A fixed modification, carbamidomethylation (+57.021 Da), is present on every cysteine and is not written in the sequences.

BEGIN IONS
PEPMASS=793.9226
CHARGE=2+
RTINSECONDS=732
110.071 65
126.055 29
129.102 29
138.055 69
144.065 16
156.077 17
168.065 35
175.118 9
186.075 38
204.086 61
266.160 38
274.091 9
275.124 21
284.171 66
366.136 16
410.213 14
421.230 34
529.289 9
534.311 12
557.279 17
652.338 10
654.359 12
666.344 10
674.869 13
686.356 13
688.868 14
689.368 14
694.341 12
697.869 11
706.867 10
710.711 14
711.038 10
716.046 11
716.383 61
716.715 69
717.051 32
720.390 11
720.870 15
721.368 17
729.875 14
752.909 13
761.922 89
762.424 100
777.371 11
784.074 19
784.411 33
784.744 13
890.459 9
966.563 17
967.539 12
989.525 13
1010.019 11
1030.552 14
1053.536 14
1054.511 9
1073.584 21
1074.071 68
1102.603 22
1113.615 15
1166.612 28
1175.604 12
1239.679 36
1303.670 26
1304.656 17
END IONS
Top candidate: SKGHFHM(+15.99)IVIHHK
Conf.: 0.99
Modifications: oxidation on M7 | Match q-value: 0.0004 | Protein's organism: Homo sapiens | Measured neutral mass: 1585.831 Da | Stretches of unproven order: S1-K2, G3-H4, M7-V9
Ions assigned: Imm-H at 110.071; y1-H2O+ at 129.102; y2-H2O+ at 266.160; y2+ at 284.171; b4+ at 410.213; y3+ at 421.230; a5+ at 529.289; y4+ at 534.311; b5+ at 557.279; b11++ at 652.338; y11-CH4SO++ at 654.359; a6+ at 666.344; y11++ at 686.356; b6+ at 694.341; b12++ at 720.870; b12++ M+1 at 721.368; p-CH4SO++ at 761.922; p-CH4SO++ M+1 at 762.424; b8-CH4SO+ at 890.459; y8-CH4SO+ at 966.563; b9-CH4SO+ at 989.525; y8+ at 1030.552; b9+ at 1053.536; b10+ at 1166.612; b11-CH4SO+ at 1239.679; b11+ at 1303.670

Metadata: Species: Homo sapiens. Sample conditions: material: sperm; extract: acid-extracted protamines, gel bands of protamine 1 and 2. Protease: trypsin. Tandem mass spectra were obtained on Orbitrap Fusion Lumos.